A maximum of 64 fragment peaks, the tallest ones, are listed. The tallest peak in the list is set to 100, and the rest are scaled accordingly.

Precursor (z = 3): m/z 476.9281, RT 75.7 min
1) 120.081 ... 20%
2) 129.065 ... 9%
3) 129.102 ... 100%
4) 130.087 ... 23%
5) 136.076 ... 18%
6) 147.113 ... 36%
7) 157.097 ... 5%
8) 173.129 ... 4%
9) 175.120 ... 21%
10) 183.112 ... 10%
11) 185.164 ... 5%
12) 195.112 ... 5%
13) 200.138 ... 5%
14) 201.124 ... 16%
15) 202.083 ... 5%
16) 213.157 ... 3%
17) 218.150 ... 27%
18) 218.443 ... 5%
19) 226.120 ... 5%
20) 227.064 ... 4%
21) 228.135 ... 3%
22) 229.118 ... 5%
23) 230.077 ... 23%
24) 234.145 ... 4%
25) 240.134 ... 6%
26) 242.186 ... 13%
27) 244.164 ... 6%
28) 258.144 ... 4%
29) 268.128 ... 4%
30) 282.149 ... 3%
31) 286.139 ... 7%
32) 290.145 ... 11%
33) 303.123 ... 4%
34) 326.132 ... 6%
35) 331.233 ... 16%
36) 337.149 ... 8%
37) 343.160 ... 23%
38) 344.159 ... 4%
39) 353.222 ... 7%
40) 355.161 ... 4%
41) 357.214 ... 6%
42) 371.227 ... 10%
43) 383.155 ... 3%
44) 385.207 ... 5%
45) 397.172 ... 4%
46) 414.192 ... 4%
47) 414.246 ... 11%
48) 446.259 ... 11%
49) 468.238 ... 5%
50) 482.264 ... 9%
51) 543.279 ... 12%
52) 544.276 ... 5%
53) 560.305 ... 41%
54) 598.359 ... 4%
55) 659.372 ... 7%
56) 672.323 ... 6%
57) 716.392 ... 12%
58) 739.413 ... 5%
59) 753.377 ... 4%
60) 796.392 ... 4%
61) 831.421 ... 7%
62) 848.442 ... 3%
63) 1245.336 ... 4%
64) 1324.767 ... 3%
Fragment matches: 129.102: y_1-H2O, 130.087: y_1-NH3, 147.113: y_1, 200.138: y_2-H2O, 201.124: y_2-NH3, 218.150: y_2, 242.186: b_2, 331.233: y_3, 343.160: internal-VQD, 353.222: b_3-H2O, 357.214: internal-KEV, 371.227: b_3, 446.259: y_4, 543.279: y_5-NH3, 560.305: y_5, 598.359: b_5, 659.372: y_6, 716.392: y_7, 753.377: b_7-NH3, 831.421: y_8
ID: LKEVQDGVNDLAK (99%)
Chemical formula: C61H105N17O22
Theoretical neutral mass: 1427.7620 Da
Mass error: +0.3 ppm
Explained intensity: 57%
Source protein: Nucleolar protein 56 (NOP56, A0A229XR94)
Position in protein: 29-41
Residues the ladder does not order: L1-K2, V4-Q5

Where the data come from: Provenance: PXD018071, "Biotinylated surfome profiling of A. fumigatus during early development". Sample origin: Aspergillus fumigatus CEA10. The sample: strain: CEA10; extract: SDS buffer extract. The digest was prepared with trypsin. The instrument in this experiment was Q Exactive HF.